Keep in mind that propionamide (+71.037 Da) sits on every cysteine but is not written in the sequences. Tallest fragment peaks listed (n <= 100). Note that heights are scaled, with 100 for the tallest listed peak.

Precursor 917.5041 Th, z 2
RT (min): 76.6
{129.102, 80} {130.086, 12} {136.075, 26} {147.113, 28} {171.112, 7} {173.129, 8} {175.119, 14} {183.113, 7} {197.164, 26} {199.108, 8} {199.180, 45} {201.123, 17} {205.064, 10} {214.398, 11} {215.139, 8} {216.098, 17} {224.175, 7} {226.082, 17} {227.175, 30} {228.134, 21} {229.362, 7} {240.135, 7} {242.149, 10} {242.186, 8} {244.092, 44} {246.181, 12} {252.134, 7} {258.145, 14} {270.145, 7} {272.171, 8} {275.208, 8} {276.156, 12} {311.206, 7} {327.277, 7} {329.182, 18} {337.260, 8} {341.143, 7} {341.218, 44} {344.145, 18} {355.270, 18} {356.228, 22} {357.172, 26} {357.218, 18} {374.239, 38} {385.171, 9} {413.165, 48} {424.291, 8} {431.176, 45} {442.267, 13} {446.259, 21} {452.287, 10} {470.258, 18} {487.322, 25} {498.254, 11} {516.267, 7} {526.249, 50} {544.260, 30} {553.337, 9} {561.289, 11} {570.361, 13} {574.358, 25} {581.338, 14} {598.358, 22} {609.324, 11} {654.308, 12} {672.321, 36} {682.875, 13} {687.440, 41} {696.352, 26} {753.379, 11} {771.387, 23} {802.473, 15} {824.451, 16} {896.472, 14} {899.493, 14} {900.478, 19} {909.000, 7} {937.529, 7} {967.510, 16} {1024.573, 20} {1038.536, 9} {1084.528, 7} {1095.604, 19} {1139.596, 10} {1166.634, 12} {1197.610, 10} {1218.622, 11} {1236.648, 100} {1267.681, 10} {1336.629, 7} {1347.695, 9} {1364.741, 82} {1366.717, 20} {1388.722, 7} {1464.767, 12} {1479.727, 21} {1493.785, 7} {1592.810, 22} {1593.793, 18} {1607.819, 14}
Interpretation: IINEPTAASLSYGLEKK
How sure: confident
Other possibilities: none close
Monoisotopic mass: 1832.9884 Da
Error: +2.9 ppm
Share of listed intensity explained: 29%
Bonds covered: 12 of 16
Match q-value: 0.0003
Residues the ladder does not order: S11-Y12, G13-E15
Marked peaks:
147.113 y1 +K
275.208 y2 +K
574.358 y5 +GLE
824.451 y7 +SY
937.529 y8 +L
1024.573 y9 +S
1095.604 y10 +A
1166.634 y11 +A
1267.681 y12 +T
1364.741 y13 +P
682.875 y13++
1493.785 y14 +E
1607.819 y15 +N
227.175 b2 +II
341.218 b3 +N
470.258 b4 +E
129.102 y1-H2O
130.086 y1-NH3
199.180 a2
442.267 a4
252.134 internal PTA-H2O
270.145 internal PTA
341.143 internal NEP
136.075 immonium Y

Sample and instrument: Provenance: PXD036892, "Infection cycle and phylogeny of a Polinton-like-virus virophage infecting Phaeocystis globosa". The study isolates and characterises a virophage (PgVV-14T) that co-infects the alga Phaeocystis globosa together with the giant virus PgV-14T. Proteomics was done on purified viral particles, a virophage-only lysate, and infected versus control cells at early, middle and late infection (4, 6 and 8 h). Conditions of this sample: method: Q Exactive HF. The proteins had been digested by trypsin. Fragmentation was done with HCD.